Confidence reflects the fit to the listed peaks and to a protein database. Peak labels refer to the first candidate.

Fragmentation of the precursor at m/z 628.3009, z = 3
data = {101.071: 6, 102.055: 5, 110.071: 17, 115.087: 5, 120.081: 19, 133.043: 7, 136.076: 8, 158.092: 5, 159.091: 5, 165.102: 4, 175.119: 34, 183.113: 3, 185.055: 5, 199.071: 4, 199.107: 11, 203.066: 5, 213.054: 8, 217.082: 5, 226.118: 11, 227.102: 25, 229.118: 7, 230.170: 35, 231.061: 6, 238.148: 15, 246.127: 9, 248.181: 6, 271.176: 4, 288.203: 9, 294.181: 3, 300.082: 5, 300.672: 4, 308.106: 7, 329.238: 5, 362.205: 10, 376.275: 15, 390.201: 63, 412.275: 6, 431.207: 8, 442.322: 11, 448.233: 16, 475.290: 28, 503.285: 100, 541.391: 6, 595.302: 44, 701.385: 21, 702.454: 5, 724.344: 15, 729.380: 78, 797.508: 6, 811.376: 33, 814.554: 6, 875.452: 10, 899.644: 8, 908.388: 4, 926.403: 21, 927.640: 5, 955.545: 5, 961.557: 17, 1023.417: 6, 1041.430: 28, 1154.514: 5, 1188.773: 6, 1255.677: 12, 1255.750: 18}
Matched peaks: y(1) at 175.119, y(2) at 288.203, y(3) at 448.233, y(4) at 595.302, y(5) at 724.344, y(6) at 811.376, y(7) at 926.403, y(8) at 1041.430, y(9) at 1154.514, b(1) at 390.201, b(2) at 503.285, b(4) at 729.380, y(1)-NH3 at 158.092, y(2)-NH3 at 271.176, y(3)-NH3 at 431.207, y(7)-H2O at 908.388, y(8)-H2O at 1023.417, a(1) at 362.205, a(2) at 475.290, a(4) at 701.385, DS-H2O internal at 185.055, SE-H2O internal at 199.071, PE-CO internal at 199.107, DS internal at 203.066, SE internal at 217.082, PE internal at 227.102, ID internal at 229.118, DD internal at 231.061, FC[Carbamidomethyl] internal at 308.106, Imm-E at 102.055, Imm-F at 120.081, Imm-C(cam) at 133.043, cleaved tag at 230.170
Sequence: [TMT6plex]-C[Carbamidomethyl]IPEIDDSEFC[Carbamidomethyl]IR (prob. 0.99)
Formula: C77[13C]4H128N19[15N]O27S2
Bond coverage: 11 of 12
Source protein: Proteasome assembly chaperone 2 (PSMG2, Q969U7)
Protein positions: 168-180
Observed mass: 1881.881 Da
Stretches of unproven order: P3-E4

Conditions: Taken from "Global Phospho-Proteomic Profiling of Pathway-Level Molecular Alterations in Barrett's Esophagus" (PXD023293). The sample originates from Homo sapiens. Experimental condition: material: esophageal biopsy; multiplexed: Barrett's esophagus, paired adjacent normal and non-Barrett's control biopsies. enzyme=trypsin. Instrument = Q Exactive HF-X. Processing: isotope clusters collapsed and converted to charge 1; other peaks left as measured.